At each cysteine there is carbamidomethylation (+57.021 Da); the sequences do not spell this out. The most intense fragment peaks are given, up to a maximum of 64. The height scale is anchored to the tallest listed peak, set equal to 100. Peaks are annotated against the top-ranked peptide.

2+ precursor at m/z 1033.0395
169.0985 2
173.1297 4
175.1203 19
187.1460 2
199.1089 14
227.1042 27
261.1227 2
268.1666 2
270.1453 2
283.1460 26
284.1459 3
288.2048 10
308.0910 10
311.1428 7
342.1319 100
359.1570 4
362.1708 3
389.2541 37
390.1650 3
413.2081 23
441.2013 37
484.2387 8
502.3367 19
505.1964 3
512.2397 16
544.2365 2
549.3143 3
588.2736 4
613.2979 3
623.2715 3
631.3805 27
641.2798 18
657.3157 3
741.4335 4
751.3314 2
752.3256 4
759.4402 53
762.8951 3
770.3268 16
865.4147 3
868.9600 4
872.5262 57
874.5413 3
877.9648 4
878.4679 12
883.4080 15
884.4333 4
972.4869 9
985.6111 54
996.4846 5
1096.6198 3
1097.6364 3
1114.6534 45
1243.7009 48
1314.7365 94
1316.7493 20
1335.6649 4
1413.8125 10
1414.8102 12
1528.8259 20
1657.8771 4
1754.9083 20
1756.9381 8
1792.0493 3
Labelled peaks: 175.1203 -> y1 +R, 288.2048 -> y2 +L, 389.2541 -> y3 +T, 502.3367 -> y4 +I, 631.3805 -> y5 +E, 759.4402 -> y6 +Q, 872.5262 -> y7 +I, 985.6111 -> y8 +L, 1114.6534 -> y9 +E, 1243.7009 -> y10 +E, 1314.7365 -> y11 +A, 1413.8125 -> y12 +V, 1528.8259 -> y13 +D, 1657.8771 -> y14 +E, 1754.9083 -> y15 +P, 877.9648 -> y15^2+, 311.1428 -> b2 +FY, 751.3314 -> b6, 741.4335 -> y6-18, 1097.6364 -> y9-17, 549.3143 -> y9-17^2+, 868.9600 -> y15-18^2+, 283.1460 -> a2, 199.1089 -> internal PE-28, 227.1042 -> internal PE, 261.1227 -> internal YP, 342.1319 -> internal PED, 441.2013 -> internal PEDV, 505.1964 -> internal YPED, 512.2397 -> internal PEDVA, 641.2798 -> internal PEDVAE, 1414.8102 -> y12 isotope
Rank 1: FYPEDVAEELIQEITLR
Reliability: almost certain
Modified residues: none
Monoisotopic mass: 2064.0415 Da
Share of listed intensity explained: 81%
Taxon: Ixodes scapularis
Residues the ladder does not order: F1-Y2

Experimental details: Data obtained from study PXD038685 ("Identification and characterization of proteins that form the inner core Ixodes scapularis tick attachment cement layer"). Species in the dataset: Ixodes scapularis and Oryctolagus cuniculus. Conditions of this sample: extract: urea protein extract, trypsin digest. The protein sample was treated with trypsin for digestion. Acquisition instrument: Q Exactive HF.